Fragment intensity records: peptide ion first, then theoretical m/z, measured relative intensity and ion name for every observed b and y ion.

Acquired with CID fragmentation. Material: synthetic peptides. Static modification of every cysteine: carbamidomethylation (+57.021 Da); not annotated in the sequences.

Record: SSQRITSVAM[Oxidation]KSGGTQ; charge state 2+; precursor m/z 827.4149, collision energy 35
1) 248.124 1 y2
2) 303.130 1 b3
3) 305.146 1 y3
4) 362.167 1 y4
5) 398.187 1 y8²⁺
6) 430.235 1 b8²⁺
7) 449.199 2 y5
8) 459.231 2 b4
9) 491.237 1 y10²⁺
10) 539.271 1 b10²⁺
11) 572.315 3 b5
12) 577.294 4 y6
13) 598.303 1 y12²⁺
14) 603.319 1 b11²⁺
15) 646.835 4 b12²⁺
16) 673.363 6 b6
17) 675.346 1 b13²⁺
18) 676.354 1 y13²⁺
19) 703.856 1 b14²⁺
20) 724.329 3 y7
21) 740.383 2 y14²⁺
22) 754.380 3 b15²⁺
23) 760.395 4 b7
24) 783.899 1 y15²⁺
25) 795.367 100 y8
26) 859.463 18 b8
27) 894.435 1 y9
28) 930.500 11 b9
29) 981.467 3 y10
30) 1077.536 7 b10
31) 1082.515 2 y11
32) 1195.599 1 y12
33) 1205.631 7 b11
34) 1292.663 1 b12
35) 1349.684 1 b13
36) 1351.700 1 y13
37) 1406.706 1 b14
38) 1479.758 1 y14
39) 1507.753 1 b15

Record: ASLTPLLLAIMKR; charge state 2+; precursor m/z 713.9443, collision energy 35
1) 272.160 2 b3
2) 303.214 3 y2
3) 366.233 1 y6²⁺
4) 373.208 15 b4
5) 422.775 2 y7²⁺
6) 434.254 9 y3
7) 470.261 3 b5
8) 479.318 2 y8²⁺
9) 527.844 59 y9²⁺
10) 547.338 13 y4
11) 578.368 56 y10²⁺
12) 583.345 8 b6
13) 618.376 31 y5
14) 634.910 20 y11²⁺
15) 678.426 20 y12²⁺
16) 696.429 57 b7
17) 731.460 25 y6
18) 809.513 3 b8
19) 844.544 14 y7
20) 880.550 4 b9
21) 957.628 5 y8
22) 993.634 4 b10
23) 1054.681 100 y9
24) 1155.728 7 y10
25) 1252.770 2 b12
26) 1268.812 1 y11
27) 1355.844 1 y12

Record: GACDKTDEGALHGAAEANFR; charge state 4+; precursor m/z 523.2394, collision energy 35
1) 161.597 1 y2²⁺
2) 175.119 1 y1
3) 218.619 2 y3²⁺
4) 254.137 4 y4²⁺
5) 289.096 10 b3
6) 317.137 1 b6²⁺
7) 318.659 1 y5²⁺
8) 322.187 5 y2
9) 354.177 3 y6²⁺
10) 362.521 1 y10³⁺
11) 374.650 9 b7²⁺
12) 386.200 2 y11³⁺
13) 389.696 1 y7²⁺
14) 404.123 3 b4
15) 405.207 4 y12³⁺
16) 418.206 3 y8²⁺
17) 419.184 6 b12³⁺
18) 436.230 16 y3
19) 438.191 2 b13³⁺
20) 439.171 8 b8²⁺
21) 448.221 2 y13³⁺
22) 467.682 3 b9²⁺
23) 485.549 8 b15³⁺
24) 486.564 11 y14³⁺
25) 486.736 11 y9²⁺
26) 507.267 18 y4
27) 528.563 1 b16³⁺
28) 532.218 1 b5
29) 543.278 9 y10²⁺
30) 552.242 3 b17³⁺
31) 562.945 6 y16³⁺
32) 578.797 6 y11²⁺
33) 590.257 2 b18³⁺
34) 601.287 100 y17³⁺
35) 607.307 36 y12²⁺
36) 628.272 6 b12²⁺
37) 633.266 3 b6
38) 636.310 5 y5
39) 639.279 1 b19³⁺
40) 671.829 13 y13²⁺
41) 678.310 1 y19³⁺
42) 692.302 11 b14²⁺
43) 707.347 5 y6
44) 727.820 24 b15²⁺
45) 729.342 12 y14²⁺
46) 748.293 5 b7
47) 778.384 2 y7
48) 779.866 2 y15²⁺
49) 792.341 24 b16²⁺
50) 827.860 3 b17²⁺
51) 835.406 5 y8
52) 843.913 1 y16²⁺
53) 877.336 2 b8
54) 884.881 1 b18²⁺
55) 901.427 1 y17²⁺
56) 934.357 1 b9
57) 972.465 1 y9
58) 1005.394 1 b10
59) 1118.478 1 b11

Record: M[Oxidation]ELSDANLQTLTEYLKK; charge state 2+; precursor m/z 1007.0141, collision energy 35
1) 388.292 10 y3
2) 390.169 32 b3
3) 477.201 6 b4
4) 498.292 2 y8²⁺
5) 551.355 35 y4
6) 562.322 1 y9²⁺
7) 592.228 24 b5
8) 663.265 9 b6
9) 675.885 3 y11²⁺
10) 680.398 22 y5
11) 711.404 9 y12²⁺
12) 768.917 6 y13²⁺
13) 777.308 10 b7
14) 781.445 70 y6
15) 812.433 30 y14²⁺
16) 868.975 94 y15²⁺
17) 890.392 25 b8
18) 894.529 37 y7
19) 933.496 9 y16²⁺
20) 933.961 9 b16²⁺
21) 995.577 72 y8
22) 1018.451 7 b9
23) 1119.499 6 b10
24) 1123.636 82 y9
25) 1232.583 9 b11
26) 1236.720 66 y10
27) 1333.630 16 b12
28) 1350.763 78 y11
29) 1421.800 100 y12
30) 1462.673 10 b13
31) 1536.827 38 y13
32) 1623.859 67 y14
33) 1625.736 7 b14
34) 1736.943 11 y15
35) 1738.820 7 b15
36) 1865.985 1 y16
37) 1866.915 3 b16

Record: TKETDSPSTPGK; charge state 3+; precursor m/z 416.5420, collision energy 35
1) 147.113 1 y1
2) 151.097 1 y3²⁺
3) 180.100 1 b3²⁺
4) 204.134 2 y2
5) 230.150 5 b2
6) 245.137 1 y5²⁺
7) 288.137 10 b5²⁺
8) 293.663 100 y6²⁺
9) 301.187 15 y3
10) 331.653 54 b6²⁺
11) 337.179 26 y7²⁺
12) 359.193 7 b3
13) 380.180 19 b7²⁺
14) 394.693 8 y8²⁺
15) 402.235 23 y4
16) 423.696 4 b8²⁺
17) 445.217 4 y9²⁺
18) 460.240 6 b4
19) 474.219 11 b9²⁺
20) 489.267 21 y5
21) 509.738 11 y10²⁺
22) 522.746 3 b10²⁺
23) 551.257 3 b11²⁺
24) 573.786 6 y11²⁺
25) 575.267 25 b5
26) 586.320 33 y6
27) 662.299 34 b6
28) 673.352 3 y7
29) 759.352 1 b7
30) 846.384 1 b8

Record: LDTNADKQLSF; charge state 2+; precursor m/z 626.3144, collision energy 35
1) 229.118 3 b2
2) 253.118 46 y2
3) 311.682 1 y5²⁺
4) 330.166 3 b3
5) 366.202 5 y3
6) 369.195 1 y6²⁺
7) 379.688 1 b7²⁺
8) 404.714 1 y7²⁺
9) 444.209 7 b4
10) 494.261 9 y4
11) 515.246 13 b5
12) 543.775 67 b10²⁺
13) 622.356 1 y5
14) 630.273 12 b6
15) 737.383 30 y6
16) 758.368 8 b7
17) 808.420 16 y7
18) 886.427 25 b8
19) 922.463 9 y8
20) 999.511 100 b9
21) 1023.511 10 y9
22) 1086.543 26 b10
23) 1138.537 2 y10

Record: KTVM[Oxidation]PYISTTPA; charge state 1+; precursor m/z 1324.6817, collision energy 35
1) 389.203 1 y4
2) 476.235 1 y5
3) 476.254 1 b4
4) 573.307 1 b5
5) 589.319 1 y6
6) 736.370 3 b6
7) 752.383 1 y7
8) 849.435 27 y8
9) 849.454 27 b7
10) 936.486 7 b8
11) 996.471 2 y9
12) 1037.534 12 b9
13) 1095.539 1 y10
14) 1138.581 100 b10
15) 1196.587 2 y11
16) 1235.634 6 b11

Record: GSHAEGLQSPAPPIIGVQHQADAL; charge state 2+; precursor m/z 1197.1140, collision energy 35
1) 353.157 1 b4
2) 482.199 6 b5
3) 517.262 1 y5
4) 539.221 4 b6
5) 631.349 1 y12²⁺
6) 652.305 17 b7
7) 654.321 8 y6
8) 679.875 1 y13²⁺
9) 756.894 1 b16²⁺
10) 780.363 25 b8
11) 782.379 3 y7
12) 806.428 1 b17²⁺
13) 807.436 6 y16²⁺
14) 867.396 33 b9
15) 871.465 1 y17²⁺
16) 881.448 3 y8
17) 938.469 29 y9
18) 956.518 2 y19²⁺
19) 964.448 3 b10
20) 1003.016 8 b20²⁺
21) 1021.039 2 y20²⁺
22) 1035.485 65 b11
23) 1038.535 16 b21²⁺
24) 1051.553 21 y10
25) 1056.558 4 y21²⁺
26) 1096.048 51 b22²⁺
27) 1125.087 25 y22²⁺
28) 1131.567 43 b23²⁺
29) 1132.538 12 b12
30) 1164.637 4 y11
31) 1168.603 2 y23²⁺
32) 1229.591 1 b13
33) 1261.690 5 y12
34) 1342.675 19 b14
35) 1358.743 100 y13
36) 1429.780 4 y14
37) 1455.759 34 b15
38) 1512.781 3 b16
39) 1526.833 55 y15
40) 1611.849 13 b17
41) 1613.865 43 y16
42) 1739.907 9 b18
43) 1741.923 6 y17
44) 1855.007 3 y18
45) 1876.966 5 b19
46) 1912.029 16 y19

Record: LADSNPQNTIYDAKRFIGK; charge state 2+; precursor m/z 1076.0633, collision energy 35
1) 317.218 1 y3
2) 387.187 1 b4
3) 464.287 3 y4
4) 501.230 4 b5
5) 549.309 1 y9²⁺
6) 598.283 1 b6
7) 620.388 10 y5
8) 656.375 1 y11²⁺
9) 713.396 1 y12²⁺
10) 726.342 2 b7
11) 748.483 6 y6
12) 766.373 1 b14²⁺
13) 777.425 1 y13²⁺
14) 819.520 48 y7
15) 825.952 49 y14²⁺
16) 840.385 2 b8
17) 844.424 3 b15²⁺
18) 882.973 6 y15²⁺
19) 917.958 24 b16²⁺
20) 926.489 100 y16²⁺
21) 934.547 11 y8
22) 941.432 4 b9
23) 974.500 26 b17²⁺
24) 984.003 18 y17²⁺
25) 1003.010 7 b18²⁺
26) 1019.521 5 y18²⁺
27) 1054.516 7 b10
28) 1097.610 19 y9
29) 1210.694 9 y10
30) 1217.580 2 b11
31) 1311.742 8 y11
32) 1332.607 12 b12
33) 1403.644 2 b13
34) 1425.785 8 y12
35) 1531.739 1 b14
36) 1553.844 1 y13
37) 1650.896 12 y14
38) 1687.840 3 b15
39) 1764.939 1 y15
40) 1834.908 1 b16
41) 1947.992 1 b17